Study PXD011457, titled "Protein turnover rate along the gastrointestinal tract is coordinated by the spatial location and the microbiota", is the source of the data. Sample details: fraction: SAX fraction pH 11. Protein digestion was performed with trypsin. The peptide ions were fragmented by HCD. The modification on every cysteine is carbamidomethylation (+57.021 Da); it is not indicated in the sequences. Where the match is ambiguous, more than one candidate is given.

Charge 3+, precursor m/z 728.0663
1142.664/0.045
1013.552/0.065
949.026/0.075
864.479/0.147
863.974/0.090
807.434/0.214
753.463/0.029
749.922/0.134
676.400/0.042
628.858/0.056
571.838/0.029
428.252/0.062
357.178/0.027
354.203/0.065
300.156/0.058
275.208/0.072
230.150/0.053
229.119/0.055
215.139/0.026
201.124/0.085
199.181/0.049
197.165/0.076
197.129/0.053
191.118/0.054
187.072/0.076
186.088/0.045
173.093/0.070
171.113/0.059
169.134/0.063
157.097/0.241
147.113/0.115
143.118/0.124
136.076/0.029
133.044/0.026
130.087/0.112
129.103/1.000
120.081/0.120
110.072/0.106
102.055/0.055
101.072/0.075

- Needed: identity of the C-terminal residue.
  Lysine, i.e. K.

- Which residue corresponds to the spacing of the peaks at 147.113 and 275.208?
  Subtraction gives 128.095, which matches the residue mass of lysine (K) (128.095).

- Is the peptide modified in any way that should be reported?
  No, there is none to report.

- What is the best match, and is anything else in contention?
  GVEGLIDIENPNRVAQTTKK
How sure: 99%
Not ruled out: n/a

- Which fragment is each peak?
  129.103 a2; 157.097 b2; 807.434 y14++; 864.479 y15++ isotope; 749.922 y13++; 143.118 int(GL-CO); 147.113 y1; 130.087 y1-NH3; 863.974 y15++; 201.124 int(VE-CO); 187.072 int(EG); 949.026 y17++; 101.072 Imm-Q; 275.208 y2; 1013.552 y18++; 171.113 int(GL); 300.156 int(EGL); 628.858 y11++; 229.119 int(VE); 102.055 Imm-E; 230.150 y4-H2O++; 1142.664 y10; 676.400 y6; 571.838 y10++; 357.178 int(IEN)

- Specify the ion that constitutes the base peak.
  m/z 129.103 corresponds to a2, i.e. the first 2 residues (GV), charge 1+, minus CO.

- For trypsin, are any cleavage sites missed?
  2 (after R13 and K19).

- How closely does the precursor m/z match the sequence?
  Using the theoretical m/z of 728.0657, one obtains an error of +0.8 ppm.

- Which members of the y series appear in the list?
  y1, y2, y6, y10, y11, y13, y14, y15, y17 and y18.